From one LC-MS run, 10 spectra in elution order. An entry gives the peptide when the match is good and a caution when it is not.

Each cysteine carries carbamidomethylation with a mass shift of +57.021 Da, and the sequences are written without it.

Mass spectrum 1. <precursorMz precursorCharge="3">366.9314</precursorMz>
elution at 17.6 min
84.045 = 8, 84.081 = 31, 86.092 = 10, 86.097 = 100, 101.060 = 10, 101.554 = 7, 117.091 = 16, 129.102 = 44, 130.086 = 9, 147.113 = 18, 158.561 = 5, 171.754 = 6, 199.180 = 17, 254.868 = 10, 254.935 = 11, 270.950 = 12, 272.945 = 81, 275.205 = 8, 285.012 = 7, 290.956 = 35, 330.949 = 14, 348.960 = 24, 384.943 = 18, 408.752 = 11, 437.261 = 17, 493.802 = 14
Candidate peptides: unidentified

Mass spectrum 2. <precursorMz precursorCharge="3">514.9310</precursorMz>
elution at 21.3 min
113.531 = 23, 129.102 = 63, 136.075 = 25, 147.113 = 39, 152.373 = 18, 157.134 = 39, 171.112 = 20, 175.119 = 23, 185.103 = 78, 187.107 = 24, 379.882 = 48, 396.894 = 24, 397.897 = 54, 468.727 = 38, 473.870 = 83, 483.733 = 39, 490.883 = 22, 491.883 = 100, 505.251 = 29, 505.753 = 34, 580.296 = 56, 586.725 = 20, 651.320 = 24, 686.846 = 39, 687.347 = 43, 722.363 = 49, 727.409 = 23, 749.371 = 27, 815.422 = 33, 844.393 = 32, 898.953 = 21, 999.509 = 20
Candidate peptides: unidentified

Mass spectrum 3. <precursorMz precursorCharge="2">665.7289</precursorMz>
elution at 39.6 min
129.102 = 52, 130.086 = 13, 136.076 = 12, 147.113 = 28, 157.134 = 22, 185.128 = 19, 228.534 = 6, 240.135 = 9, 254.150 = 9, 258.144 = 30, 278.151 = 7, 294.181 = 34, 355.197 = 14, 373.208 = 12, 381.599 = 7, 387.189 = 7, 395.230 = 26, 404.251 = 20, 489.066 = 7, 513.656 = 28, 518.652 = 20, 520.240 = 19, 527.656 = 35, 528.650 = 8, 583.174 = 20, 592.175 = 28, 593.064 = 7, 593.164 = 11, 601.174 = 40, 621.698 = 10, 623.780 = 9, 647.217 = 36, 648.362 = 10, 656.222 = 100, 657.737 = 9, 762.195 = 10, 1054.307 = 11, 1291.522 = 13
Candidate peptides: no confident match

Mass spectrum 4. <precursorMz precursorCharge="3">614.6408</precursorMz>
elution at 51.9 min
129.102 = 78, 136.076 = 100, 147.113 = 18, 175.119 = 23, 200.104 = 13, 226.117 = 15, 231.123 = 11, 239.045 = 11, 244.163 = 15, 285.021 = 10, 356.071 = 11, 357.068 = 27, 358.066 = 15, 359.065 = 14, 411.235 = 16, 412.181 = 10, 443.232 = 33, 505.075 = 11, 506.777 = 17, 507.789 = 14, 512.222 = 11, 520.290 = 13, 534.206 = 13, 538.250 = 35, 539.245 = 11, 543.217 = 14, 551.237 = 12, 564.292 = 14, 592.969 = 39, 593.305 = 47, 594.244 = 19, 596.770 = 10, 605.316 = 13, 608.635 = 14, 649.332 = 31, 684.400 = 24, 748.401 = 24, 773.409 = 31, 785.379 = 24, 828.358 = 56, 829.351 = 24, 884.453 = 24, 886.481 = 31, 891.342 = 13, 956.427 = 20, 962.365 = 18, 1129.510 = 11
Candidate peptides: unknown

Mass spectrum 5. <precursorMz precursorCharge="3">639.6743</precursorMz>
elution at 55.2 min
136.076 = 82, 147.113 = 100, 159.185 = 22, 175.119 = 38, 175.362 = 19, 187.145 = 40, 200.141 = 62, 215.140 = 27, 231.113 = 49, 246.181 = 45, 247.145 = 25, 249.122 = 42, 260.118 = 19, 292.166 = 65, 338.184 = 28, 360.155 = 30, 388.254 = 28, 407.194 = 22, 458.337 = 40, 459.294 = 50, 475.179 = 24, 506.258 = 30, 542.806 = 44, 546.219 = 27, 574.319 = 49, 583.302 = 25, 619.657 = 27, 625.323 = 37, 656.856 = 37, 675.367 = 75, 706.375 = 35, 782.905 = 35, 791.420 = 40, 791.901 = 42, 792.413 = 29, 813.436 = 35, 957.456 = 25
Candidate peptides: no confident match

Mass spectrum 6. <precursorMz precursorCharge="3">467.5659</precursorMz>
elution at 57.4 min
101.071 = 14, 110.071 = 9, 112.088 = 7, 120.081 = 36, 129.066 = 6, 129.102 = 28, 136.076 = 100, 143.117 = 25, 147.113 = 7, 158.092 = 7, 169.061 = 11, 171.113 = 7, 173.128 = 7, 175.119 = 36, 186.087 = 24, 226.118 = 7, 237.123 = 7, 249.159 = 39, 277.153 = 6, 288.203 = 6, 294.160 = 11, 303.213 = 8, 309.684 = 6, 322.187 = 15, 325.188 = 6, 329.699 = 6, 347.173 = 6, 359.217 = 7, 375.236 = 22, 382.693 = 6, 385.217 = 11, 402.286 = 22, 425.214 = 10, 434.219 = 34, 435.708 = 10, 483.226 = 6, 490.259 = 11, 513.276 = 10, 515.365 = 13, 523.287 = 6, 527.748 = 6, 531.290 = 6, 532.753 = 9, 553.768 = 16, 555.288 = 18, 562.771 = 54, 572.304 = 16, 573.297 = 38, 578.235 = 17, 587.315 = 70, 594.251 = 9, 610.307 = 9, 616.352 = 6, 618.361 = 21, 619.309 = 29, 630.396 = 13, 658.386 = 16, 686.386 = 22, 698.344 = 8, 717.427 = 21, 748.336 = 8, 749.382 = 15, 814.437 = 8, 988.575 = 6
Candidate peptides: no reliable match
Seems to contain ions of: GLDKASISDIVKR [z=3] - 171.113 b_2, 175.119 y_1, 303.213 y_2, 515.365 y_4, 572.304 b_6, 630.396 y_5, 717.427 y_6, 988.575 y_9

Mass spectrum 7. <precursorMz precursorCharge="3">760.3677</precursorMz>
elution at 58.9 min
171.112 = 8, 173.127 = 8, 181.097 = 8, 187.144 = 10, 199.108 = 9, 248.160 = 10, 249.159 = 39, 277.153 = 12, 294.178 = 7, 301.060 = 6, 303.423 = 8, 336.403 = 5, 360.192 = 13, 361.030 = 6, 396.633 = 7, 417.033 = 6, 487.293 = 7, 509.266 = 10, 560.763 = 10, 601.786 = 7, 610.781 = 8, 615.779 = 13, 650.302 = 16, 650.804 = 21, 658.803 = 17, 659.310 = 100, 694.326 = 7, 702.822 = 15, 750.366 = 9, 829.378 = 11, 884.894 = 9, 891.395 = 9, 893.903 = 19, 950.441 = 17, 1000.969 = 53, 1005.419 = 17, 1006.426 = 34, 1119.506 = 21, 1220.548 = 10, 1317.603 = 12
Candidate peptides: unidentified

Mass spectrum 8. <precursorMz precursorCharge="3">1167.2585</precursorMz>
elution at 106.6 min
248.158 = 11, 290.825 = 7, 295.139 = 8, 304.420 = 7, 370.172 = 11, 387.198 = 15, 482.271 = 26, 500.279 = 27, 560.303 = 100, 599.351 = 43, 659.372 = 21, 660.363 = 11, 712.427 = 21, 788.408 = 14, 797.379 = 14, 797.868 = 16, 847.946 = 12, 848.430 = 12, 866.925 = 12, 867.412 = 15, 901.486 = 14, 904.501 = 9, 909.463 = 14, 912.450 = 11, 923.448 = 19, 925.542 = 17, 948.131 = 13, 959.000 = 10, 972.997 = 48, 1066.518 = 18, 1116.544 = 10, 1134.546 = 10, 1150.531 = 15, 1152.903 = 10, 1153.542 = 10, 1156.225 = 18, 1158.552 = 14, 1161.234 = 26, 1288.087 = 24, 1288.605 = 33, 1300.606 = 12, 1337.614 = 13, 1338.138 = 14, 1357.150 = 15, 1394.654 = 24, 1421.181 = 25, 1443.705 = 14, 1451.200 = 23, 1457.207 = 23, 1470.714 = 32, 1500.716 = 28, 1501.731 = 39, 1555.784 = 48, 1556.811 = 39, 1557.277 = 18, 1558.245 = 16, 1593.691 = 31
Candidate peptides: unidentified

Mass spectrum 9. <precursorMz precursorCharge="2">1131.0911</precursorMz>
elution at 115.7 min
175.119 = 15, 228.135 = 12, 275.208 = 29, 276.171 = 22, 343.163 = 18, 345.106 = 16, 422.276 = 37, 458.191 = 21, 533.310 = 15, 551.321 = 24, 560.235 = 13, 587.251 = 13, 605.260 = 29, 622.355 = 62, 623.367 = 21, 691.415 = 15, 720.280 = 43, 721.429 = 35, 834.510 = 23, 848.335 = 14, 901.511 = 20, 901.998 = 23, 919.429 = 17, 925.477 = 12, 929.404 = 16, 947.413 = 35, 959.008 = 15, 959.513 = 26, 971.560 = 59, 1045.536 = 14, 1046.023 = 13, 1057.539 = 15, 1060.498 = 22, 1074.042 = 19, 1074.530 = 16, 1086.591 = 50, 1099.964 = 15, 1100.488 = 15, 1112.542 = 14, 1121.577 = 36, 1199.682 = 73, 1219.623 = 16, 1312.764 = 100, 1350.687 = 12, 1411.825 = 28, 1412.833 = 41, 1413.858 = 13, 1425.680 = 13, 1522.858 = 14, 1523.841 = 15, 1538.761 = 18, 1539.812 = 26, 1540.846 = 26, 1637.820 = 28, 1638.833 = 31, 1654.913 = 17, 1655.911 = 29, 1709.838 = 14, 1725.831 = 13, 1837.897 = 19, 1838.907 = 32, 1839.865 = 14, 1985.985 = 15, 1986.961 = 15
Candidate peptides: not identified

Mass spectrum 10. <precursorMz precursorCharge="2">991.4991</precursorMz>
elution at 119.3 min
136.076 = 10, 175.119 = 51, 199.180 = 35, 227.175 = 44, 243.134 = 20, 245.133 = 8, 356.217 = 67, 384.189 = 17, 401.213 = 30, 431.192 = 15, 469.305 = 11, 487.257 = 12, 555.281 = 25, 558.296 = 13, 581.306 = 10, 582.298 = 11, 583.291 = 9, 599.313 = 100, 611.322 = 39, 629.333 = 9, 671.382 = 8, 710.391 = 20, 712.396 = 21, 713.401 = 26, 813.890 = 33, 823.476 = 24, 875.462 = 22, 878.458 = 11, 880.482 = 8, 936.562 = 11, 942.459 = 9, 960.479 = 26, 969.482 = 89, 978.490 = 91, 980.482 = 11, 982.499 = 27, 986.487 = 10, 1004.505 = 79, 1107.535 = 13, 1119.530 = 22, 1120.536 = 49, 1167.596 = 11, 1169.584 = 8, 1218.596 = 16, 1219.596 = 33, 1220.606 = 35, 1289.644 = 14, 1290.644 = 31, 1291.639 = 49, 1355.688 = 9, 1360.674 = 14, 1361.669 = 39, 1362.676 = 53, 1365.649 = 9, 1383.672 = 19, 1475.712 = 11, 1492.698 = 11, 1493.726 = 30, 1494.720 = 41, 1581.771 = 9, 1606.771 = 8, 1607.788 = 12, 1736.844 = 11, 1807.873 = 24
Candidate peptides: unassigned

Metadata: Organism(s): Bacillus atrophaeus ATCC 9372. Conditions of this sample: strain: ATCC 9372; material: spores; extract: SDS-PAGE single band, trypsin digest. Peptides were produced with trypsin as the protease. Spectra were acquired on Q Exactive HF.